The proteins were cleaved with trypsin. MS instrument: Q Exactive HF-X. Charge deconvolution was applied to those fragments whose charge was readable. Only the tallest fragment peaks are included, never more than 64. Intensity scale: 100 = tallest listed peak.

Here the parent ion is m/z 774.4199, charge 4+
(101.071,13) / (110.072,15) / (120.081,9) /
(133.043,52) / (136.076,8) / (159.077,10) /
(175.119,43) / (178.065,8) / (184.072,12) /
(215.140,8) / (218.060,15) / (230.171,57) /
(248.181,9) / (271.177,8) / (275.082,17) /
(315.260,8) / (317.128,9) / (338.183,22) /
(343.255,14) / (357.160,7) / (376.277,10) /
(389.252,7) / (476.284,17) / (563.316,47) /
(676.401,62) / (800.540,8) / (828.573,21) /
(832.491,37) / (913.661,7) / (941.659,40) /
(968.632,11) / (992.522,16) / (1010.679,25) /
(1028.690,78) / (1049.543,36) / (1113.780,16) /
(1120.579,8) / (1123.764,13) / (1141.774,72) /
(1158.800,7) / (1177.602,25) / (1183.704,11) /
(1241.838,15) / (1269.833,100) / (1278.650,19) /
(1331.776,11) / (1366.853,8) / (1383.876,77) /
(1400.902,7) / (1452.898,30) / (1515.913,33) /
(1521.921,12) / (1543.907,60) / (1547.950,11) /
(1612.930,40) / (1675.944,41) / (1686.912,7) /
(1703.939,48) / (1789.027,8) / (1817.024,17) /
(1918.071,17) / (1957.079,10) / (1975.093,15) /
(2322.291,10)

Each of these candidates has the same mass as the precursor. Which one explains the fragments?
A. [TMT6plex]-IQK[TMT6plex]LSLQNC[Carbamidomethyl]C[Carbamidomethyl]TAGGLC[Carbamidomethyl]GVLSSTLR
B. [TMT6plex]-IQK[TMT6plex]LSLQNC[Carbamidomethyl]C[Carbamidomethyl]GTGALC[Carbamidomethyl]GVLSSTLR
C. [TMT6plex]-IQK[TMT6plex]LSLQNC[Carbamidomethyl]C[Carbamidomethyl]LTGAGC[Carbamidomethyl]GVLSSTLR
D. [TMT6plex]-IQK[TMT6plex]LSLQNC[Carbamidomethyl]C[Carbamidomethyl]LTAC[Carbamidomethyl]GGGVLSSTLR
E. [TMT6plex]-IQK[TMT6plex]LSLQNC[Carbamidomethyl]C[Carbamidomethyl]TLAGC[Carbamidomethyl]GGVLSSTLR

It's C: [TMT6plex]-IQK[TMT6plex]LSLQNC[Carbamidomethyl]C[Carbamidomethyl]LTGAGC[Carbamidomethyl]GVLSSTLR. b and y ions that find a matching peak: 16 for A, 16 for B, 23 for C, 19 for D and 18 for E.

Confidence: confident
Annotated peaks:
1269.83	b(7)
1028.69	b(5)
1383.88	b(8)
1141.77	b(6)
676.40	y(6)
1543.91	b(9)
230.17	tag ion
133.04	C(cam) immonium
1703.94	b(10)
563.32	y(5)
175.12	y(1)
1675.94	a(10)
941.66	b(4)
832.49	y(8)
1049.54	y(10)
1515.91	a(9)
1177.60	y(12)
1010.68	b(5)-H2O
828.57	b(3)
1278.65	y(13)
1817.02	b(11)
476.28	y(4)
1918.07	b(12)
275.08	internal-NC[Carbamidomethyl]
992.52	y(9)
1113.78	a(6)
1975.09	b(13)
218.06	internal-GC[Carbamidomethyl]
1241.84	a(7)
343.26	b(1)
101.07	Q immonium
1123.76	b(6)-H2O
1957.08	b(13)-H2O
159.08	internal-TG
317.13	internal-C[Carbamidomethyl]GV
1366.85	b(8)-NH3
215.14	internal-LT
1120.58	y(11)
315.26	a(1)
1789.03	a(11)
271.18	y(2)-NH3
913.66	a(4)
389.25	y(3)
1686.91	b(10)-NH3